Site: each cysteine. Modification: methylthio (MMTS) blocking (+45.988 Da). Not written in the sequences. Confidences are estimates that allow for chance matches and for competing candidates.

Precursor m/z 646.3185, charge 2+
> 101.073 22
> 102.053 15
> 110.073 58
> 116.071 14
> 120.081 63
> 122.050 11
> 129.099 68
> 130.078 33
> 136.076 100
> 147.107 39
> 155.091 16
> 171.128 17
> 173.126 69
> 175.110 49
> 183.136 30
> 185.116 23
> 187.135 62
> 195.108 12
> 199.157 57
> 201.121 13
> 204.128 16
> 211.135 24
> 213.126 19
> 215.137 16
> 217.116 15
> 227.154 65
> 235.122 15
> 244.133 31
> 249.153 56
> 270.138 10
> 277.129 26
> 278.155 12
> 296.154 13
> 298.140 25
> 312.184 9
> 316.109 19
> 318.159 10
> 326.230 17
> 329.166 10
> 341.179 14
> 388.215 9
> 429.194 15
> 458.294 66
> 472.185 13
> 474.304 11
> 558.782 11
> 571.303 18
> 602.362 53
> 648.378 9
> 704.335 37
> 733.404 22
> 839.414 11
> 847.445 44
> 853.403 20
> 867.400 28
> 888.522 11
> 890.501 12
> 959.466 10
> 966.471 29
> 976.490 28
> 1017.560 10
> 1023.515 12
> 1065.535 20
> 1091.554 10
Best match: DSLENMGASLVR
Assignment confidence: fairly high
Elemental formula: C52H90N16O20S | Theoretical neutral mass: 1290.6238 Da | Error: -1.0 ppm | Explained intensity: 11% | Backbone bonds with an ion: 5 of 11 | Source protein: Chaperonin GroEL (groEL, A8FMS6) | Taxon: Campylobacter jejuni | Residues whose order the peaks leave open: D1-L3, G7-A8, S9-R12
Annotation:
> 101.073 22 ?
> 102.053 15 ?
> 110.073 58 ?
> 116.071 14 ?
> 120.081 63 ?
> 122.050 11 ?
> 129.099 68 ?
> 130.078 33 ?
> 136.076 100 ?
> 147.107 39 ?
> 155.091 16 ?
> 171.128 17 ?
> 173.126 69 ?
> 175.110 49 ?
> 183.136 30 ?
> 185.116 23 ?
> 187.135 62 ?
> 195.108 12 ?
> 199.157 57 ?
> 201.121 13 ?
> 204.128 16 ?
> 211.135 24 ?
> 213.126 19 ?
> 215.137 16 ?
> 217.116 15 ?
> 227.154 65 ?
> 235.122 15 ?
> 244.133 31 ?
> 249.153 56 ?
> 270.138 10 ?
> 277.129 26 ?
> 278.155 12 ?
> 296.154 13 ?
> 298.140 25 b3-H2O
> 312.184 9 ?
> 316.109 19 ?
> 318.159 10 ?
> 326.230 17 ?
> 329.166 10 ?
> 341.179 14 ?
> 388.215 9 ?
> 429.194 15 ?
> 458.294 66 ?
> 472.185 13 ?
> 474.304 11 y4
> 558.782 11 ?
> 571.303 18 ?
> 602.362 53 y6
> 648.378 9 ?
> 704.335 37 ?
> 733.404 22 y7
> 839.414 11 ?
> 847.445 44 y8
> 853.403 20 ?
> 867.400 28 ?
> 888.522 11 ?
> 890.501 12 ?
> 959.466 10 y9-NH3
> 966.471 29 ?
> 976.490 28 y9
> 1017.560 10 ?
> 1023.515 12 ?
> 1065.535 20 ?
> 1091.554 10 ?

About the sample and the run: Sample from Campylobacter jejuni subsp. jejuni 81116. Sample details: strain: 81116; genome: CP000814; material: cells; extract: periplasmic proteins (osmotic shock, TCA precipitation); medium: BHI with 5% fetal bovine serum; time: 16-18 h; setting: microaerobic, 37 °C. Digest: trypsin. Tandem mass spectra were obtained on Q Exactive.